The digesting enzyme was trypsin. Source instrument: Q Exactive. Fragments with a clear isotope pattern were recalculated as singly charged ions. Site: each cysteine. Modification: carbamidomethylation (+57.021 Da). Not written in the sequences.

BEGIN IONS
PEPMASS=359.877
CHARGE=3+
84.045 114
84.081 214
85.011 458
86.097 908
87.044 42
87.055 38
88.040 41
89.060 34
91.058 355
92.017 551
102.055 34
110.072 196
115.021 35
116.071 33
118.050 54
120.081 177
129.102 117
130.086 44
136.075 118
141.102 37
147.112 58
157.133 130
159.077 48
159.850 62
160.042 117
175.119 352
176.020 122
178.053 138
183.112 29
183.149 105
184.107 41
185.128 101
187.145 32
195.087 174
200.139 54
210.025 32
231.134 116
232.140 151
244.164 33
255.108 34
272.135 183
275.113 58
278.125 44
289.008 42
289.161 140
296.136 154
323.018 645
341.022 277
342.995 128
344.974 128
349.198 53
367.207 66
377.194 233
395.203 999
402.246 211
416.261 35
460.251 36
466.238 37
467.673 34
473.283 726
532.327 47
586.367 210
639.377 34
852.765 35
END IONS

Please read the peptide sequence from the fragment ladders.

The precursor ion at m/z 359.877 carries charge 3+, so its neutral mass is 1076.609 Da.

y ions, from the C-terminus, starting at water plus a proton (19.018):
y1 175.119: +156.101 = R
y2 289.161: +114.042 = N
y3 402.246: +113.085 = L/I
y4 473.283: +71.037 = A
y5 586.367: +113.084 = L/I
From the last y ion up to MH+: 491.25 = an open gap

From a start of one proton (1.007), the b ions read from the N-terminal end:
b2 195.087: +194.080 = a mass that would fit G + H
b3 296.136: +101.049 = T
b4 395.203: +99.067 = V

b 395.203 plus y 586.367 differs from the neutral mass plus two protons by 97.05 = P

From these steps alone: [gap 194.080]TVPLALNR. L = Leu or Ile.

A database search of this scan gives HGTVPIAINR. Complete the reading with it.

- HG: calculated 194.080, observed 194.080
The whole peptide comes to 1076.609 Da, against 1076.609 measured.

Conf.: very strong
What each peak is: imm L/I (86.10); imm N (87.06); imm H (110.07); IA-28 internal (157.13); GT internal (159.08); y1 (175.12); IA internal (185.13); b2 (195.09); y2-17 (272.14); b3-18 (278.13); y2 (289.16); b3 (296.14); a4 (367.21); b4-18 (377.19); b4 (395.20); y3 (402.25); y4 (473.28); y5 (586.37)